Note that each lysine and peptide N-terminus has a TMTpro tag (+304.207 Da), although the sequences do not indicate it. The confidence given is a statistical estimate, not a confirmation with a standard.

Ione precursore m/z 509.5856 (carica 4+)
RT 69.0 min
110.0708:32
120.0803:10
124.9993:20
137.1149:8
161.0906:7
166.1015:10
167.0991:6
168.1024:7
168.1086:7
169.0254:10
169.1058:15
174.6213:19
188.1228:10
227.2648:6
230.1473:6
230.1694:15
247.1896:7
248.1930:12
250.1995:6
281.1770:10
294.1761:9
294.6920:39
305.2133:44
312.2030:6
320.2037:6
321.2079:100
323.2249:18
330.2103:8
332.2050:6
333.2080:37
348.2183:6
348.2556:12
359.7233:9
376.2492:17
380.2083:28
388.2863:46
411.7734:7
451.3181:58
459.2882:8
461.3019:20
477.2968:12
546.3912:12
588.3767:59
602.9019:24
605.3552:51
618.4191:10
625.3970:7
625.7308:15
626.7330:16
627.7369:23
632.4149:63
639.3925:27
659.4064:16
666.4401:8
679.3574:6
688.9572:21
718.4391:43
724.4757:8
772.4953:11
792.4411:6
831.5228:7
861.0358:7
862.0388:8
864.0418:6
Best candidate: ATQLLKLAHK, probability 99%
Elemental formula: C75[13C]21H166N18[15N]6O22 | Theoretical neutral mass: 2034.3135 Da | Intensity explained: 45% | Backbone bonds with an ion: 9 of 9 | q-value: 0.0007 | Species: Homo sapiens | Observed mass: 2034.313 Da | Cleavage: one end was not made by the enzyme
Ions assigned:
110.0708:32 (immonium H)
120.0803:10 (?)
124.9993:20 (?)
137.1149:8 (?)
161.0906:7 (?)
166.1015:10 (?)
167.0991:6 (?)
168.1024:7 (?)
168.1086:7 (?)
169.0254:10 (?)
169.1058:15 (?)
174.6213:19 (?)
188.1228:10 (?)
227.2648:6 (?)
230.1473:6 (?)
230.1694:15 (?)
247.1896:7 (?)
248.1930:12 (?)
250.1995:6 (?)
281.1770:10 (?)
294.1761:9 (?)
294.6920:39 (y2++)
305.2133:44 (whole tag)
312.2030:6 (?)
320.2037:6 (?)
321.2079:100 (?)
323.2249:18 (?)
330.2103:8 (y3++)
332.2050:6 (?)
333.2080:37 (?)
348.2183:6 (?)
348.2556:12 (a1+)
359.7233:9 (?)
376.2492:17 (b1+)
380.2083:28 (?)
388.2863:46 (?)
411.7734:7 (?)
451.3181:58 (y1+)
459.2882:8 (b2-H2O+)
461.3019:20 (?)
477.2968:12 (b2+)
546.3912:12 (internal LK)
588.3767:59 (y2+)
602.9019:24 (y5++)
605.3552:51 (b3+)
618.4191:10 (?)
625.3970:7 (?)
625.7308:15 (?)
626.7330:16 (?)
627.7369:23 (?)
632.4149:63 (b6++)
639.3925:27 (?)
659.4064:16 (?)
666.4401:8 (?)
679.3574:6 (?)
688.9572:21 (b7++)
718.4391:43 (b4+)
724.4757:8 (b8++)
772.4953:11 (y4+)
792.4411:6 (?)
831.5228:7 (b5+)
861.0358:7 (?)
862.0388:8 (?)
864.0418:6 (?)

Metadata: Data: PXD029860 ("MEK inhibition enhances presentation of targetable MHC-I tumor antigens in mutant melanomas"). Species: Homo sapiens. Sample details: strain: SK-MEL-28; material: melanoma cells. Digestion of the proteins employed trypsin. Spectra were recorded on Orbitrap Exploris 480 using HCD fragmentation.